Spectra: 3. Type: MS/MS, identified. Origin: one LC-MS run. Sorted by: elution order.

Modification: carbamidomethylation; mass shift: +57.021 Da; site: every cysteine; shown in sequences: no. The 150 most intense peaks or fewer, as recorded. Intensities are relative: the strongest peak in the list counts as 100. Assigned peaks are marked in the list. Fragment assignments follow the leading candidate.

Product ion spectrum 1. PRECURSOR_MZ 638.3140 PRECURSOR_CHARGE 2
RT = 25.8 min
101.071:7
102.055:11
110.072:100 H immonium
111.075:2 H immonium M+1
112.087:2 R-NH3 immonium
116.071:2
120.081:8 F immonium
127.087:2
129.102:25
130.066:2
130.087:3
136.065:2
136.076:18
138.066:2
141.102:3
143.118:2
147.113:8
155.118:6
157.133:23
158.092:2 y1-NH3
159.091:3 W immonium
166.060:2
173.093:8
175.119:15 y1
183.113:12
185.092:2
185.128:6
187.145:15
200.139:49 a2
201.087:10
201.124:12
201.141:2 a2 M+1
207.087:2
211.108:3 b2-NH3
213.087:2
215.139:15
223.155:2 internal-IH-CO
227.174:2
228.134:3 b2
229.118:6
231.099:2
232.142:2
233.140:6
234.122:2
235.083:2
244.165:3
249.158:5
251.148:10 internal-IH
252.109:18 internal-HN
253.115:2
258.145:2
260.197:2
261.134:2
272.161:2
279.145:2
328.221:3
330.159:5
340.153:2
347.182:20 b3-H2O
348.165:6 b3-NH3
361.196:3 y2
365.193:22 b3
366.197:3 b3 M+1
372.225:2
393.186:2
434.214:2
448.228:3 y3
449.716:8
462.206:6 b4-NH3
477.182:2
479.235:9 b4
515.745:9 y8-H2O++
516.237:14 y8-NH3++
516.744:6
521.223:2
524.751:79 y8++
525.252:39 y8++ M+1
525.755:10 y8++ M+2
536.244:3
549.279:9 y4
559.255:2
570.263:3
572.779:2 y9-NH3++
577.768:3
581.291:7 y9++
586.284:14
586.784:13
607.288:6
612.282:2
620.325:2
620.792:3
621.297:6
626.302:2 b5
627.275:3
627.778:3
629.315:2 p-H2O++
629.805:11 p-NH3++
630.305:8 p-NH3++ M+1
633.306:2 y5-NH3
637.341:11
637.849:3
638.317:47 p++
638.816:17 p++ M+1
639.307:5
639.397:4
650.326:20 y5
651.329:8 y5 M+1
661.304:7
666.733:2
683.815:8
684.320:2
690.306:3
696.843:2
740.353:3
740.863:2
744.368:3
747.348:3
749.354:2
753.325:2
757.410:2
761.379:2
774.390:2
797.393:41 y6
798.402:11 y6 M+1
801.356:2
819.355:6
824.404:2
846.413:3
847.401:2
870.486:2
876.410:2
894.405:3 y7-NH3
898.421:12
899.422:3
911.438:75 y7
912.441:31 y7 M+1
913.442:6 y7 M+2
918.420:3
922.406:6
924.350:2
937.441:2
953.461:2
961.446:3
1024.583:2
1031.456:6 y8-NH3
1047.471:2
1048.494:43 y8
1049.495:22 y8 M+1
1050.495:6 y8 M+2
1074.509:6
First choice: NIHNFTTSWR (confidence 99%)
Modified residues: none
Theoretical neutral mass: 1274.6156 Da
Mass error: -1.7 ppm
Intensity explained: 63%
From protein: Spectrin beta chain, non-erythrocytic 1 (SPTBN1, Q01082)
Protein positions: 194-203
Taxon: Homo sapiens

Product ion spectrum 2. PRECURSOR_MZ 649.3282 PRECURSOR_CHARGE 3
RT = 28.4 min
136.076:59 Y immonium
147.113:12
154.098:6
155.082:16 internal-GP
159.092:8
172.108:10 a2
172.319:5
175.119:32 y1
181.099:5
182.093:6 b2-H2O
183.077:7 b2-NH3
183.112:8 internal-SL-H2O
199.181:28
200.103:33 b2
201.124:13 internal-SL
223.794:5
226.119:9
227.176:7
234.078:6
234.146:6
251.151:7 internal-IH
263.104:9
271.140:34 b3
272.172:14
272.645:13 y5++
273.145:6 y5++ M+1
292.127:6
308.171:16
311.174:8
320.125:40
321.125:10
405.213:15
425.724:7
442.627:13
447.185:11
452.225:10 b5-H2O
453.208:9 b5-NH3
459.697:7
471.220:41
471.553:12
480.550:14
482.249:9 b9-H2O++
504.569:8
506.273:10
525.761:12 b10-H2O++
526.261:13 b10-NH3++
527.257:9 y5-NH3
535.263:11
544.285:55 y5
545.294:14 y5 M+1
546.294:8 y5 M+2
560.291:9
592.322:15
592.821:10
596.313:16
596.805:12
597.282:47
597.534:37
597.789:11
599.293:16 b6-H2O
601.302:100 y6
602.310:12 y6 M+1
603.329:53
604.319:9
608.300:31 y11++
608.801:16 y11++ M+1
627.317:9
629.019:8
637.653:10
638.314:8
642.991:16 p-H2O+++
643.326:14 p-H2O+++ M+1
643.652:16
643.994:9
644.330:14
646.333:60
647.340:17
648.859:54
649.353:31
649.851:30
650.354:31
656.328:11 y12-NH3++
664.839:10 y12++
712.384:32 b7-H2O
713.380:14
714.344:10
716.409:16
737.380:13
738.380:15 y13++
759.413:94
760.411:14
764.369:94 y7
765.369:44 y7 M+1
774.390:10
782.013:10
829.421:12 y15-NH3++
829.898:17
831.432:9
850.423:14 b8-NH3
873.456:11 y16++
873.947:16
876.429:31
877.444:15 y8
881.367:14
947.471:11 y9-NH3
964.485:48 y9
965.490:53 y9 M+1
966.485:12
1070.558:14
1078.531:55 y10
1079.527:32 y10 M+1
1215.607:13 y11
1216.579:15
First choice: QAAQAFIHNSLYGPGTNR with an M+1 precursor (confidence 90%)
Modified residues: none
Theoretical neutral mass: 1943.9602 Da
Intensity explained: 47%
From protein: U3 small nucleolar RNA-associated protein NOL7 (NOL7, Q9UMY1)
Protein positions: 188-205
Taxon: Homo sapiens

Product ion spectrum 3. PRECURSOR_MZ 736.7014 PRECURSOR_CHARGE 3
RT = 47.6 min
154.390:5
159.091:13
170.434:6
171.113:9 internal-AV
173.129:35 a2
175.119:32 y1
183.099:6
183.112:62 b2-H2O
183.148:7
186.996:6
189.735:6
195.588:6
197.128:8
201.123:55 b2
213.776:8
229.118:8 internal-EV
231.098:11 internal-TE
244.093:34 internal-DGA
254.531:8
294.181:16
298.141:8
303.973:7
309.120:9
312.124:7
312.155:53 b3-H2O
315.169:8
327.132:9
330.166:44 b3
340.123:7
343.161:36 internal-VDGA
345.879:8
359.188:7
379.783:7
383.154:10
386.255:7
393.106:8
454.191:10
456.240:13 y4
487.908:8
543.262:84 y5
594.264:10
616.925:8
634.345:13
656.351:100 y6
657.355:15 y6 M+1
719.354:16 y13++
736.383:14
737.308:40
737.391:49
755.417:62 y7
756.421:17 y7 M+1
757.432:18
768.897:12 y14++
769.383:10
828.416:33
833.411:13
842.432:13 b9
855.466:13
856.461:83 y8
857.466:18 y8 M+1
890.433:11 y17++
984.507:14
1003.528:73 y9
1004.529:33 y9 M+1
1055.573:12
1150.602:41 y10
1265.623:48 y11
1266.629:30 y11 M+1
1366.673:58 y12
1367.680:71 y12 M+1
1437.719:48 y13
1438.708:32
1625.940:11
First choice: VTEVDGAVATDFFTVLSSGHR (confidence 99%)
Modified residues: none
Theoretical neutral mass: 2207.0859 Da
Mass error: -1.6 ppm
Intensity explained: 71%
From protein: AP-5 complex subunit zeta-1 (AP5Z1, O43299)
Protein positions: 211-231
Taxon: Homo sapiens

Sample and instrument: Organism: Homo sapiens. The sample: run type: fraction series; strain: Hep3B; material: cells; health: hepatocellular carcinoma; method: Q Exactive, data-dependent LC-MS/MS; fraction: fraction 13. The fragmentation method was HCD.